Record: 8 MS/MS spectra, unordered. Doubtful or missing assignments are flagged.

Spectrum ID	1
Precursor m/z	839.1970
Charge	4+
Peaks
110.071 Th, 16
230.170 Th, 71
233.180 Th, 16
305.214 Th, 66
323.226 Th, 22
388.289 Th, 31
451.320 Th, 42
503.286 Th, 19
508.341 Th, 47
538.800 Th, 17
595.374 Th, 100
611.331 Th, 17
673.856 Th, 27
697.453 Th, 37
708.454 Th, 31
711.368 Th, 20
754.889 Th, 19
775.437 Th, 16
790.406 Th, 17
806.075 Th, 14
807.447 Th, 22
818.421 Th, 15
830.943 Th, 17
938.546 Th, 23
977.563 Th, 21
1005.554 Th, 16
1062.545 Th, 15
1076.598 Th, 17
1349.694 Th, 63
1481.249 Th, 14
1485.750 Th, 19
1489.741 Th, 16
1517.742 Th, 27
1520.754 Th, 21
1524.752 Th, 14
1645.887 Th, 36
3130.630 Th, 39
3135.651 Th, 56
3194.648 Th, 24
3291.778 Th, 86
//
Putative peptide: [TMTpro]-RTENSLASGEASAM[Oxidation]K[TMTpro]EETELSGK[TMTpro]
Estimated confidence: 90%
Calculated mass: 3352.7602 Da
Error: -0.4 ppm
Explained intensity: 41%
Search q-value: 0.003
Precursor neutral mass: 3352.759 Da
Fragment assignments: 305.214 [intact tag] | 451.320 [y1] | 503.286 [b6(2+)] | 508.341 [y2] | 538.800 [b7(2+)] | 595.374 [y3] | 708.454 [y4] | 806.075 [b17(3+)] | 938.546 [y6] | 977.563 [a6] | 1005.554 [b6] | 1076.598 [b7] | 1349.694 [b10] | 1489.741 [b12-18]

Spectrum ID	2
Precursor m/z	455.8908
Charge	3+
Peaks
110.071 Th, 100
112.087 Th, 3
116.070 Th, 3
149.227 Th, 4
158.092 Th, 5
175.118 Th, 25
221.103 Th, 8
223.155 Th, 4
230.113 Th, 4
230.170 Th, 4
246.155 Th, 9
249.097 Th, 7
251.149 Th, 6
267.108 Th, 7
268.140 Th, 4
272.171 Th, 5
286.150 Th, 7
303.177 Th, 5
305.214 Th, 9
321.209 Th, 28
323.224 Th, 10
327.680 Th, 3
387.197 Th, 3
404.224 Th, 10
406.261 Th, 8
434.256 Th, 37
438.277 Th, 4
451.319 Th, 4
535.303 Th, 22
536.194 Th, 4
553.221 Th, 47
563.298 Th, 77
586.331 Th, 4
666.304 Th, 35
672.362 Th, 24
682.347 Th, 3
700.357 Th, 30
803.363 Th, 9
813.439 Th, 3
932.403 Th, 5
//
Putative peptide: [+304.2071]-EEHLC[+45.9877]TQR
Estimated confidence: 90%
Precursor neutral mass: 1364.651 Da
Fragment assignments: 110.071 [Imm-H] | 112.087 [Imm-R-17] | 158.092 [y1-17] | 175.118 [y1] | 223.155 [HL-28 internal] | 230.113 [TQ internal] | 249.097 [EH-18 internal] | 251.149 [HL internal] | 267.108 [EH internal] | 286.150 [y2-17] | 303.177 [y2] | 305.214 [intact tag] | 387.197 [y3-17] | 404.224 [y3] | 406.261 [a1] | 434.256 [b1] | 535.303 [a2] | 536.194 [y4-17] | 553.221 [y4] | 563.298 [b2] | 666.304 [y5] | 672.362 [a3] | 682.347 [b3-18] | 700.357 [b3] | 803.363 [y6] | 813.439 [b4] | 932.403 [y7]

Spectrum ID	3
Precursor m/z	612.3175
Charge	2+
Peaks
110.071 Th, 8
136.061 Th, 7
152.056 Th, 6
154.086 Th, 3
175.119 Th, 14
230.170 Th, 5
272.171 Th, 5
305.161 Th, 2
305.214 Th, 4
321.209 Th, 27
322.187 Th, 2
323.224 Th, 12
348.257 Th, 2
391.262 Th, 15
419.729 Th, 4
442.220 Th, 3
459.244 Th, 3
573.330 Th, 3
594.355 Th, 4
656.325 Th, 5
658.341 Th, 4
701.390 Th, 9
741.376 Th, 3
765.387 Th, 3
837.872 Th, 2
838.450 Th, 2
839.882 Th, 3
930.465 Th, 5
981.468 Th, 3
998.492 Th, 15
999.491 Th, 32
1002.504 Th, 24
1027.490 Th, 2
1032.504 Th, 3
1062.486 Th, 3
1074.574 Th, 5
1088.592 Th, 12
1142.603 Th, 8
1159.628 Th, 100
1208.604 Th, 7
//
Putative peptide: [TMTpro]-NM[Oxidation]AQHFR
Estimated confidence: 99%
Calculated mass: 1222.6202 Da
Error: +0.2 ppm
Explained intensity: 20%
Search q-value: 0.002
Precursor neutral mass: 1222.620 Da
Fragment assignments: 110.071 [Imm-H] | 175.119 [y1] | 305.161 [y2-17] | 305.214 [intact tag] | 322.187 [y2] | 391.262 [a1] | 442.220 [y3-17] | 459.244 [y3] | 573.330 [b3-64] | 658.341 [y5] | 701.390 [b4-64] | 741.376 [y6-64] | 765.387 [b4] | 838.450 [b5-64]

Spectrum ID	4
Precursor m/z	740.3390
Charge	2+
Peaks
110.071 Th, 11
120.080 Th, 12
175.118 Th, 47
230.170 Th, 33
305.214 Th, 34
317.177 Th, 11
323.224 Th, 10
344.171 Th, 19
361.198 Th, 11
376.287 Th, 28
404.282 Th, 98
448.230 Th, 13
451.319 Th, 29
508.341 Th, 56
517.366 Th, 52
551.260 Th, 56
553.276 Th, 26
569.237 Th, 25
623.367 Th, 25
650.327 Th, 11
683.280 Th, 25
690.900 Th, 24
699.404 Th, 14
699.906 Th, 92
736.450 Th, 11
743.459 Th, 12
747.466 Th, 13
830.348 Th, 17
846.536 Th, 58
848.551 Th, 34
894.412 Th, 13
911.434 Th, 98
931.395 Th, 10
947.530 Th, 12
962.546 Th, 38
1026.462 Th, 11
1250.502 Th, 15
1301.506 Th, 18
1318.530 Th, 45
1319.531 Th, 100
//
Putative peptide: [+304.2071]-C[+45.9877]DNFTTSWR
Estimated confidence: 90%
Precursor neutral mass: 1478.663 Da
Fragment assignments: 120.080 [Imm-F] | 175.118 [y1] | 305.214 [intact tag] | 344.171 [y2-17] | 361.198 [y2] | 448.230 [y3] | 569.237 [b2] | 650.327 [y5] | 683.280 [b3] | 830.348 [b4] | 894.412 [y7-17] | 911.434 [y7] | 931.395 [b5] | 1026.462 [y8]

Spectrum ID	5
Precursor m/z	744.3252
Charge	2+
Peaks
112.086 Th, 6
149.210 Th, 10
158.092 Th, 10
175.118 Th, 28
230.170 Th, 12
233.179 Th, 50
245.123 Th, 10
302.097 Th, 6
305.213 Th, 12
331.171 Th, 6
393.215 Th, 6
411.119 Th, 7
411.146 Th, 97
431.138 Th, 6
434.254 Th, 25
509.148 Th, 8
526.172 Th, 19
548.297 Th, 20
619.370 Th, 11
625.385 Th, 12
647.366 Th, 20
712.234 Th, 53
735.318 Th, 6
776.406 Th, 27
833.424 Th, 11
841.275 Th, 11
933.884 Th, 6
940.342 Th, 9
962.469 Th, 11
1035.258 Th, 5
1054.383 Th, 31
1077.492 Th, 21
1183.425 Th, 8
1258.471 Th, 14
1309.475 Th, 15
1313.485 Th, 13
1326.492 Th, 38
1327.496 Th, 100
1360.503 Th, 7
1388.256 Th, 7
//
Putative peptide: [+304.2071]-ENVEGEDC[+45.9877]SR
Estimated confidence: 90%
Precursor neutral mass: 1486.636 Da
Fragment assignments: 112.086 [Imm-R-17] | 158.092 [y1-17] | 175.118 [y1] | 245.123 [y2-17] | 302.097 [GED internal] | 305.213 [intact tag] | 411.146 [y3] | 431.138 [EGED internal] | 434.254 [b1] | 509.148 [y4-17] | 526.172 [y4] | 548.297 [b2] | 619.370 [a3] | 647.366 [b3] | 712.234 [y6] | 735.318 [p-18(2+)] | 776.406 [b4] | 833.424 [b5] | 841.275 [y7] | 940.342 [y8] | 962.469 [b6] | 1054.383 [y9] | 1077.492 [b7]

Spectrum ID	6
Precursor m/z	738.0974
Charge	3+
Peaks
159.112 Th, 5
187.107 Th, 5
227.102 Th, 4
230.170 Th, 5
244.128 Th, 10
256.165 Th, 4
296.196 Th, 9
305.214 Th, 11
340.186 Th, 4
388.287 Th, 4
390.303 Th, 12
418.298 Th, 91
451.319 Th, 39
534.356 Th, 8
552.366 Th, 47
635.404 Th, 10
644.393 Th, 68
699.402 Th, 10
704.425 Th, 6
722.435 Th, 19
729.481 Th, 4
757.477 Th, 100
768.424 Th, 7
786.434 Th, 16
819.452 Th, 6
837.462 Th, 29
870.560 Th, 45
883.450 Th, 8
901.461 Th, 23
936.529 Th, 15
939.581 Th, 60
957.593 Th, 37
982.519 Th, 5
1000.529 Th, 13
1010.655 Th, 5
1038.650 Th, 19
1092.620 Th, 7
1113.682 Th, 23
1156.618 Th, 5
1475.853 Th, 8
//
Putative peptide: [TMTpro]-IPELLSVGVVDSM[Oxidation]TK[TMTpro]
Estimated confidence: 99%
Calculated mass: 2211.2682 Da
Error: +1.0 ppm
Explained intensity: 95%
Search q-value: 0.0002
Precursor neutral mass: 2211.270 Da
Fragment assignments: 159.112 [SV-28 internal] | 187.107 [SV internal] | 227.102 [PE internal] | 244.128 [SVG internal] | 256.165 [VGV internal] | 305.214 [intact tag] | 340.186 [PEL internal] | 390.303 [a1] | 418.298 [b1] | 451.319 [y1] | 534.356 [y2-18] | 552.366 [y2] | 635.404 [y3-64] | 644.393 [b3] | 699.402 [y3] | 722.435 [y4-64] | 729.481 [a4] | 757.477 [b4] | 768.424 [y4-18] | 786.434 [y4] | 837.462 [y5-64] | 870.560 [b5] | 883.450 [y5-18] | 901.461 [y5] | 936.529 [y6-64] | 939.581 [b6-18] | 957.593 [b6] | 982.519 [y6-18] | 1000.529 [y6] | 1038.650 [b7-18] | 1092.620 [y8-64] | 1113.682 [b8] | 1156.618 [y8]

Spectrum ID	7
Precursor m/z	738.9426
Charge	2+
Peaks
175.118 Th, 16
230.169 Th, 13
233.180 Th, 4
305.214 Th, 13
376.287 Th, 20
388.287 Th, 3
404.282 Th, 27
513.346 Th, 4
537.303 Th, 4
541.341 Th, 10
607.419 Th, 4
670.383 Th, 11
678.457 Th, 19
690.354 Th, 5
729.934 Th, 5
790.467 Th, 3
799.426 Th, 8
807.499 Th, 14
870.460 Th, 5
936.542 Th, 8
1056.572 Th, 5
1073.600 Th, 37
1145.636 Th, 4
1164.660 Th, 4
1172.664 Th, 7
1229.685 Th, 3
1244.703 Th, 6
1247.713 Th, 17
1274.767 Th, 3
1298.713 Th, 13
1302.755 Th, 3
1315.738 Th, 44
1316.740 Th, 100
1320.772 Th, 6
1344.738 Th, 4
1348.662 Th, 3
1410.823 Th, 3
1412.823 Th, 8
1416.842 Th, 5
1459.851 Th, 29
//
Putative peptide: [TMTpro]-VHEEAK[TMTpro]R
Estimated confidence: 99%
Calculated mass: 1475.8706 Da
Error: +0.1 ppm
Explained intensity: 44%
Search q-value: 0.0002
Precursor neutral mass: 1475.871 Da
Fragment assignments: 175.118 [y1] | 305.214 [intact tag] | 376.287 [a1] | 404.282 [b1] | 513.346 [a2] | 537.303 [y6(2+)] | 541.341 [b2] | 607.419 [y2] | 670.383 [b3] | 678.457 [y3] | 729.934 [p-18(2+)] | 790.467 [y4-17] | 799.426 [b4] | 807.499 [y4] | 870.460 [b5] | 936.542 [y5] | 1056.572 [y6-17] | 1073.600 [y6] | 1274.767 [a6] | 1302.755 [b6]

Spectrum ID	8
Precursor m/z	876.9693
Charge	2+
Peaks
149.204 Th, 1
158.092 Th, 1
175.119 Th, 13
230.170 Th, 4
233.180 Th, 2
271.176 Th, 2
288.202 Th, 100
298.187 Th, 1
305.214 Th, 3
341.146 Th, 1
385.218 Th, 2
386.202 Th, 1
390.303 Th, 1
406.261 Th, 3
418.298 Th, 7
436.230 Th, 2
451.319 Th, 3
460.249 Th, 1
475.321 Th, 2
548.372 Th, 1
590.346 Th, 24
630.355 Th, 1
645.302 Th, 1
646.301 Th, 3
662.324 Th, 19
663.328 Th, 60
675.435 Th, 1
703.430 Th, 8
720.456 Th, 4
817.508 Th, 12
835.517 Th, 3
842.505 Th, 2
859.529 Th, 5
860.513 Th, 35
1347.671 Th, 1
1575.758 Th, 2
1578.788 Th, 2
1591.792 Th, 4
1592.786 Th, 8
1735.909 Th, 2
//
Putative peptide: [TMTpro]-TVNNNQQSLFQR
Estimated confidence: 60%
Competing matches: other (prob. 40%)
Precursor neutral mass: 1751.924 Da
Fragment assignments: 158.092 [y1-17] | 175.119 [y1] | 305.214 [intact tag] | 406.261 [b1] | 1347.671 [y11] | 1578.788 [b11]

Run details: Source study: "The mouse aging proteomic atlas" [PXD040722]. The specimen is from Mus musculus. Cleavage enzyme: trypsin. The peptides were measured on Orbitrap Fusion Lumos.